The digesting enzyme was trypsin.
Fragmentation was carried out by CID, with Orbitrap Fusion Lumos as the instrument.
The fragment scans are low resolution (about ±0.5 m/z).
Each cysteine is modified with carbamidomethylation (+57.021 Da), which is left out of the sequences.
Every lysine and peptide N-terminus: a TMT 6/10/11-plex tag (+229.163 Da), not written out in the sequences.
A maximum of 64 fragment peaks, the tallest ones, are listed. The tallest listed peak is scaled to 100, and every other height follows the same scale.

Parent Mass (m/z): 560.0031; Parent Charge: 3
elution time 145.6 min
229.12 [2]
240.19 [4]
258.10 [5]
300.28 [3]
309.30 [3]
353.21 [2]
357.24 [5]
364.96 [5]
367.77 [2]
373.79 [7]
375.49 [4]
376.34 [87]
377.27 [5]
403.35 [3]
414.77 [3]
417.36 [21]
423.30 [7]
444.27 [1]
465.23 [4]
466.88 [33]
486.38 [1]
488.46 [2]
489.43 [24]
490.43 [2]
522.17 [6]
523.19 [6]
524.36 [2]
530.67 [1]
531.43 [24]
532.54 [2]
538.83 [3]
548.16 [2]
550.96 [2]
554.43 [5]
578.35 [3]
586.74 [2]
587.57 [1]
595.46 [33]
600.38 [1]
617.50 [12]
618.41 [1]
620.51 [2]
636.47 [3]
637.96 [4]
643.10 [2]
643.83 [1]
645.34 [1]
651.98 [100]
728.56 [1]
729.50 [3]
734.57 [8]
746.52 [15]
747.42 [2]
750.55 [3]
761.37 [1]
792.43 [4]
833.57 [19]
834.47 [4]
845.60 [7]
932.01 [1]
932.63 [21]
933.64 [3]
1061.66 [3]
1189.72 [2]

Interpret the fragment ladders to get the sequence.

The neutral mass is 1676.987 Da for the 3+ precursor at m/z 560.0031.

The y series is read from the C-terminus and starts from water plus a proton (19.018):
y1 376.34: +357.32 = K(+229.16)
y2 489.43: +113.09 = L/I
y3 617.50: +128.07 = Q
y4 746.52: +129.02 = E
y5 845.60: +99.08 = V
From the last y ion to the intact peptide (MH+): 832.39 = an open gap

In the b series, reading runs from the N-terminus and begins at a proton (1.007):
b ion 734.57: +733.56 = a gap that could be F + K(+229.16), or K(+229.16) + M(+15.99), after taking off the terminal +229.16
b ion 833.57: +99.00 = V
b ion 932.63: +99.06 = V
b ion 1061.66: +129.03 = E
b ion 1189.72: +128.06 = Q
Gap from the last b ion to MH+ - H2O: 470.26 = a gap that could be K(+229.16) + L/I

So far the sequence reads [733.56 Da]VVEQLK, with masses in place of the unread parts. Each L may be isoleucine.

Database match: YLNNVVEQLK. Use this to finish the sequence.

733.56 Da is [TMT6plex]-YLNN, whose residues add up to 733.396.
Total: 1676.987 Da calculated, 1676.987 Da from the precursor.

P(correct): 99%
Fragment ions:
  309.30 y3^2
  373.79 y4^2
  376.34 y1
  377.27 y1 isotope
  417.36 b5^2
  423.30 y5^2
  466.88 b6^2
  489.43 y2
  490.43 y2 isotope
  531.43 b7^2
  595.46 b8^2
  617.50 y3
  618.41 y3 isotope
  651.98 b9^2
  729.50 y4-17
  734.57 b4
  746.52 y4
  747.42 y4 isotope
  833.57 b5
  834.47 b5 isotope
  845.60 y5
  932.63 b6
  933.64 b6 isotope
  1061.66 b7
  1189.72 b8